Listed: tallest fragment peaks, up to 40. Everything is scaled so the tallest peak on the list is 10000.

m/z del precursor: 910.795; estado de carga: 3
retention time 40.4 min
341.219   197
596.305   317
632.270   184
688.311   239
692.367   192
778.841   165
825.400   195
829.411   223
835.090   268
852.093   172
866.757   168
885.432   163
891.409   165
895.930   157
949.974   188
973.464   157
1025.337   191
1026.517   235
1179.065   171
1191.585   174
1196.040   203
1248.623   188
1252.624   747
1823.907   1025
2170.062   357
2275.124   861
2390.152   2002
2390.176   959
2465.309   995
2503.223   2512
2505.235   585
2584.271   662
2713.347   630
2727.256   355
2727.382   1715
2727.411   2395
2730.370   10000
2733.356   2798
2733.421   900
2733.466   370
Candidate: NIIDC[+57.0215]APNLKEWEYSYYKPAKK - uncertain
Neutral mass: 2729.363 Da
Interpreted peaks:
341.219   197 [b3]
596.305   317 [?]
632.270   184 [?]
688.311   239 [?]
692.367   192 [?]
778.841   165 [?]
825.400   195 [?]
829.411   223 [?]
835.090   268 [?]
852.093   172 [?]
866.757   168 [?]
885.432   163 [?]
891.409   165 [?]
895.930   157 [?]
949.974   188 [?]
973.464   157 [?]
1025.337   191 [?]
1026.517   235 [?]
1179.065   171 [?]
1191.585   174 [?]
1196.040   203 [?]
1248.623   188 [?]
1252.624   747 [?]
1823.907   1025 [?]
2170.062   357 [?]
2275.124   861 [y18]
2390.152   2002 [y19]
2390.176   959 [?]
2465.309   995 [?]
2503.223   2512 [y20]
2505.235   585 [?]
2584.271   662 [b21]
2713.347   630 [?]
2727.256   355 [?]
2727.382   1715 [?]
2727.411   2395 [?]
2730.370   10000 [p]
2733.356   2798 [?]
2733.421   900 [?]
2733.466   370 [?]

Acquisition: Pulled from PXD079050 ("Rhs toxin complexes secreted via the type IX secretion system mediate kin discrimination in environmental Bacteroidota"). Source species: Chryseobacterium nematophagum. Conditions of this sample: material: culture supernatant (secreted proteins); genotype: wild type; time: overnight culture; extract: TCA precipitation. Cleavage enzyme: trypsin. Measurements were performed with timsTOF HT as the instrument.